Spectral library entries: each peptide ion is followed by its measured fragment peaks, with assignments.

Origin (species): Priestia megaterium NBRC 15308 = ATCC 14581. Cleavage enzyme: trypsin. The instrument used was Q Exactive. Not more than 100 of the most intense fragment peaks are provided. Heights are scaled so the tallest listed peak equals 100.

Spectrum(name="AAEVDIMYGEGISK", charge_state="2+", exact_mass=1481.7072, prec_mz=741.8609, mz_values=[102.055, 115.087, 120.081, 129.102, 130.050, 130.065, 130.086, 136.076, 138.091, 143.081, 143.118, 147.113, 149.045, 162.180, 167.056, 169.133, 171.113, 173.092, 173.128, 183.113, 183.150, 187.071, 201.087, 201.123, 203.870, 211.107, 215.103, 216.134, 221.091, 227.101, 229.118, 234.145, 239.094, 240.096, 244.092, 244.129, 272.124, 281.050, 295.112, 299.060, 300.156, 326.134, 329.181, 343.197, 344.978, 350.138, 357.178, 359.026, 360.158, 371.192, 387.149, 404.250, 407.155, 411.221, 415.035, 415.181, 439.215, 474.236, 486.218, 492.242, 504.622, 533.290, 535.293, 590.315, 623.287, 633.271, 651.282, 738.304, 753.379, 787.388, 884.417, 885.408, 997.500, 1038.746, 1112.524, 1211.593, 1416.082], intensity_values=[19.8, 50.4, 3.4, 20.9, 2.5, 1.3, 4.8, 7.4, 2.0, 100.0, 4.6, 8.4, 7.3, 1.5, 2.2, 4.7, 1.6, 5.4, 3.5, 21.3, 1.6, 8.7, 17.3, 24.0, 1.5, 13.1, 2.0, 6.2, 1.5, 1.7, 14.7, 35.4, 3.1, 3.4, 8.4, 5.3, 42.1, 10.9, 2.7, 49.3, 13.3, 15.2, 5.2, 3.6, 3.9, 4.5, 4.0, 19.1, 3.6, 4.8, 4.0, 21.6, 4.9, 4.0, 2.0, 1.7, 5.2, 1.9, 8.5, 3.5, 1.8, 4.7, 1.9, 25.3, 4.5, 1.9, 3.4, 1.8, 28.0, 2.6, 19.7, 4.1, 9.0, 1.7, 15.4, 3.0, 1.8], annotation=["imm. E", "a2", "", "y1-H2O", "", "", "y1-NH3", "imm. Y", "", "b2", "internal GI-CO", "y1", "", "", "", "", "internal GI", "internal AE-CO", "internal IS-CO", "internal IS-H2O", "", "internal GE", "internal AE", "internal IS", "", "internal EV-H2O", "internal VD", "y2-H2O", "internal YG", "", "internal EV", "y2", "", "", "internal GEG", "a3", "b3", "", "internal MY", "", "internal AEV", "", "", "a4", "", "", "internal GEGI", "", "internal DIM", "b4", "", "y4", "internal YGEG", "", "", "internal AEVD", "", "", "b5", "", "", "y5", "", "y6", "", "", "", "", "y7", "", "y8", "", "y9", "", "y10", "y11", ""])
Conf.: almost certain

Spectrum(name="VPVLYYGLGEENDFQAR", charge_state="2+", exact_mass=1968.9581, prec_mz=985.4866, mz_values=[136.075, 158.092, 167.119, 169.133, 175.119, 185.164, 187.071, 197.111, 197.128, 223.812, 237.196, 246.155, 249.159, 265.190, 277.154, 278.186, 287.175, 296.197, 299.140, 310.212, 327.134, 331.202, 360.192, 363.853, 374.211, 376.219, 381.285, 409.280, 414.238, 445.281, 452.217, 473.275, 521.282, 527.324, 544.352, 560.713, 580.277, 636.316, 733.321, 750.349, 879.395, 911.641, 1008.423, 1009.443, 1033.864, 1065.457, 1178.535, 1218.541, 1235.564, 1284.757, 1398.634, 1400.622, 1561.692, 1674.758, 1675.798], intensity_values=[13.1, 4.0, 2.2, 62.9, 13.3, 3.6, 4.5, 2.3, 100.0, 2.8, 2.8, 6.9, 7.3, 2.5, 8.2, 8.7, 2.9, 17.2, 3.4, 72.3, 2.8, 6.0, 3.0, 3.3, 2.3, 2.8, 10.0, 15.5, 6.9, 13.9, 2.6, 16.7, 80.8, 9.6, 5.0, 2.5, 2.7, 3.8, 3.9, 12.2, 20.2, 2.9, 4.9, 4.5, 2.6, 46.0, 13.9, 6.3, 72.3, 2.8, 59.8, 5.3, 36.3, 9.1, 7.7], annotation=["imm. Y", "y1-NH3", "", "a2", "y1", "", "internal GE", "", "b2", "", "", "y2", "internal LY-CO", "", "internal LY", "b3-H2O", "", "b3", "internal YY-CO", "internal PVL", "internal YY", "", "", "", "y3", "", "a4", "b4", "", "", "", "internal PVLY", "y4", "", "", "", "", "y5", "y6-NH3", "y6", "y7", "", "", "", "", "y9", "y10", "y11-NH3", "y11", "", "y12", "", "y13", "y14", ""])
Conf.: almost certain

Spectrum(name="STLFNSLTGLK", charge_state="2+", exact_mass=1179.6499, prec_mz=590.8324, mz_values=[83.061, 84.045, 84.081, 86.097, 87.056, 93.045, 93.960, 98.061, 101.071, 102.055, 104.053, 108.081, 110.071, 112.113, 115.087, 116.071, 119.085, 120.081, 127.087, 129.066, 129.102, 130.065, 130.086, 130.095, 132.081, 133.086, 135.080, 136.076, 139.087, 141.066, 141.102, 143.081, 143.118, 147.113, 153.102, 155.081, 157.133, 158.093, 159.091, 161.092, 167.081, 167.094, 169.097, 169.133, 171.076, 172.108, 173.129, 175.119, 178.061, 180.102, 181.096, 183.149, 185.129, 186.087, 187.144, 189.070, 189.087, 195.089, 195.542, 197.129, 199.108, 200.102, 201.088, 201.105, 202.081, 213.122, 215.141, 226.119, 227.103, 229.100, 233.165, 235.120, 238.118, 239.138, 240.134, 244.165, 249.160, 256.166, 260.107, 262.119, 274.127, 284.160, 286.122, 292.137, 315.807, 317.218, 329.164, 357.160, 418.174, 418.266, 421.865, 467.200, 531.349, 567.255, 573.265, 618.379, 654.662, 715.391, 732.421, 879.482], intensity_values=[4.0, 4.3, 17.6, 100.0, 4.7, 1.4, 1.3, 11.9, 4.9, 1.5, 13.0, 1.9, 45.3, 1.4, 13.3, 23.3, 4.5, 32.9, 7.4, 6.2, 16.2, 4.1, 12.6, 1.4, 1.3, 2.3, 2.3, 10.0, 2.5, 4.5, 6.3, 23.7, 2.1, 14.2, 65.7, 29.4, 1.9, 1.4, 6.1, 14.9, 2.8, 1.9, 2.3, 1.3, 17.3, 3.9, 1.3, 4.1, 1.4, 5.1, 2.5, 2.0, 2.6, 3.0, 4.2, 2.7, 13.6, 3.0, 1.4, 2.0, 1.7, 2.7, 2.4, 27.6, 4.2, 1.5, 1.5, 3.0, 1.5, 13.0, 14.2, 1.9, 3.0, 1.8, 2.6, 3.8, 1.7, 3.5, 2.9, 2.7, 2.8, 19.3, 14.4, 3.1, 1.3, 7.6, 3.1, 1.7, 1.5, 7.8, 1.4, 1.6, 2.4, 1.5, 1.6, 4.0, 1.5, 3.1, 7.9, 7.3], annotation=["", "", "imm. K-NH3", "imm. L/I", "imm. N", "", "", "", "", "", "", "", "", "", "", "", "", "imm. F", "", "", "y1-H2O", "", "y1-NH3", "", "", "", "", "", "", "", "", "", "", "y1", "", "", "", "", "", "a2", "", "", "", "", "b2-H2O", "", "", "", "", "", "", "", "", "", "", "", "b2", "", "", "", "", "", "", "", "", "", "", "", "", "", "", "", "", "", "", "", "", "", "", "", "", "b3-H2O", "", "", "", "y3", "", "", "", "y4", "", "", "y5", "", "", "y6", "", "y7-NH3", "y7", ""])
Conf.: almost certain